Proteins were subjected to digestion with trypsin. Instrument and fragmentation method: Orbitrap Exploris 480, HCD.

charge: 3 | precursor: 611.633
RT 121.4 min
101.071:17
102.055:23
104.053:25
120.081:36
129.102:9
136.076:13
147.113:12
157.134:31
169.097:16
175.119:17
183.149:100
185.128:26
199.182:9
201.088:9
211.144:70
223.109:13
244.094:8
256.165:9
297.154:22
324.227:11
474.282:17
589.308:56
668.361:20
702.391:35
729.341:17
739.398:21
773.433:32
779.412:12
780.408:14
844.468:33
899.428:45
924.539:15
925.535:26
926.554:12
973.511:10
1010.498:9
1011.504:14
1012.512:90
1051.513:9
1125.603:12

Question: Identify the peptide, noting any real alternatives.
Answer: ALAETAGDMEAAIDWLR
Confidence: 99%

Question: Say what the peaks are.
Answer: imm E at 102.055, imm M at 104.053, a(2) at 157.134, y(1) at 175.119, b(2) at 185.128, internal AGD at 244.094, b(3) at 256.165, y(3) at 474.282, y(4) at 589.308, y(5) at 702.391, b(8) at 729.341, y(6) at 773.433, y(7) at 844.468, y(8) at 973.511

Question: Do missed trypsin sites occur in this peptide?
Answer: None were missed.